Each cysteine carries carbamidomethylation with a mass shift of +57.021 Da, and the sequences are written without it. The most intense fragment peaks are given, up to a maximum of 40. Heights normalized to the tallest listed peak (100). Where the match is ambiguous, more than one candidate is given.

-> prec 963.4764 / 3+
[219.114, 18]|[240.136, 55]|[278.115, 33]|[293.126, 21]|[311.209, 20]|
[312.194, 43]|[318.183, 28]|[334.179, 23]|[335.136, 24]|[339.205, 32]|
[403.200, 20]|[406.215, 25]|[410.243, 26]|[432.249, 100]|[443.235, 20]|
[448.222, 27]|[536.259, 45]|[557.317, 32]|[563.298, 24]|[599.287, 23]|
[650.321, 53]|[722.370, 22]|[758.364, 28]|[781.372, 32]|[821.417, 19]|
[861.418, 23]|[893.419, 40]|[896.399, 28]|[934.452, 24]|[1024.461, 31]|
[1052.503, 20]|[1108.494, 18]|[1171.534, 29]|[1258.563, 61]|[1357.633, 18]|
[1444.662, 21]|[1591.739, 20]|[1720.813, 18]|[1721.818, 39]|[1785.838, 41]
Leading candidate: IGYNPAAVAFVPISGWHGDN[Deamidated]M[Oxidation]LEPSTK
Match confidence: possible, 60%
Labelled peaks: 432.249 -> y4 | 821.417 -> y7 | 1108.494 -> y10 | 1785.838 -> y16 | 893.419 -> y16^2 | 334.179 -> b3 | 448.222 -> b4 | 861.418 -> y16-64^2 | 599.287 -> b6-17 | 240.136 -> int PAA | 318.183 -> int VAF | 335.136 -> int GYN | 339.205 -> int PAAV | 410.243 -> int PAAVA | 557.317 -> int PAAVAF

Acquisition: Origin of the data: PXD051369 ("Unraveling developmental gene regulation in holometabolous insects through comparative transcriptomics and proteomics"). The sample derives from Bombyx mori. Recorded for this sample: material: whole animal; time: egg, freshly laid (white); stage: egg. The proteins underwent trypsin digestion. The spectra come from Orbitrap Exploris 480, and fragmentation was by HCD.